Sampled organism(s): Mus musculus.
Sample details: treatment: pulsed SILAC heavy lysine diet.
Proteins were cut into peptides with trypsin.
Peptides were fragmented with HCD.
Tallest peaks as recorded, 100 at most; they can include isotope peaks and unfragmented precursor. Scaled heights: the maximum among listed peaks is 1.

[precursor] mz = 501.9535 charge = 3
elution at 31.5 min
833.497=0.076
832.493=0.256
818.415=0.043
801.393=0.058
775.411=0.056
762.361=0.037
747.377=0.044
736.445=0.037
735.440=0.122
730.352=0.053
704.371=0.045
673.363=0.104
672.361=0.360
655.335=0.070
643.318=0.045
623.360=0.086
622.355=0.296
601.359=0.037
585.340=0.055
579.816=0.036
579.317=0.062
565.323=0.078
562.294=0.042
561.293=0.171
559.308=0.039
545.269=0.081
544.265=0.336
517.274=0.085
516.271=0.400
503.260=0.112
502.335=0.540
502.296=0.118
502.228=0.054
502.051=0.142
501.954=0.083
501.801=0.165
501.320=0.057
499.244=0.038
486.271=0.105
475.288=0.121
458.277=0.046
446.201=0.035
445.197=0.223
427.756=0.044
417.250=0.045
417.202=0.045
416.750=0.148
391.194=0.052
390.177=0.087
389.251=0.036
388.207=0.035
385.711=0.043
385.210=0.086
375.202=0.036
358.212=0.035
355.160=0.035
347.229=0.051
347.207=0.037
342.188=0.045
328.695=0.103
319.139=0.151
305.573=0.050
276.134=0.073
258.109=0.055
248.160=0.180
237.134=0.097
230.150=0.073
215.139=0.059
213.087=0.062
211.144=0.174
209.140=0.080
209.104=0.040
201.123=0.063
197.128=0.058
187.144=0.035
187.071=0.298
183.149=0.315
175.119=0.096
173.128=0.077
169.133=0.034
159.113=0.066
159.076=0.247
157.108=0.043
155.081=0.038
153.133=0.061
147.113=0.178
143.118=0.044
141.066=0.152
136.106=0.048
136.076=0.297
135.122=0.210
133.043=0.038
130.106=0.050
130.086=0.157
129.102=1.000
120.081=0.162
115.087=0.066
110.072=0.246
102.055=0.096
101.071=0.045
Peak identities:
101.071	imm Q
120.081	imm F
129.102	y1-H2O
130.086	y1-NH3
130.106	y1-H2O isotope
147.113	y1
201.123	y4-NH3 2+
230.150	y2-H2O
248.160	y2
276.134	internal FGA
342.188	b3
347.229	y3
358.212	internal PLF
375.202	internal FGAV
385.210	b7 2+
385.711	b7 2+ isotope
416.750	y8 2+
417.202	a4
417.250	y8 2+ isotope
445.197	b4
446.201	b4 isotope
475.288	y5
486.271	internal PLFGA
501.954	parent 3+
516.271	a5
517.274	a5 isotope
544.265	b5
545.269	b5 isotope
579.317	b11 2+
579.816	b11 2+ isotope
585.340	internal PLFGAV
622.355	y6
623.360	y6 isotope
655.335	b6-NH3
672.361	b6
673.363	b6 isotope
735.440	y7
736.445	y7 isotope
832.493	y8
833.497	y8 isotope
Potential peptides:
1. RGQCVKPLFGAVTK, 99%
Molecular formula: C67H114N20O17S
Theoretical neutral mass: 1502.8392 Da
Mass error: -0.3 ppm
Explained intensity: 49%
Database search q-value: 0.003
Protein match: Fibrillin-1 (Fbn1, Q61554)
Residues: 669-682
Residues the ladder does not order: R1-Q3, G10-A11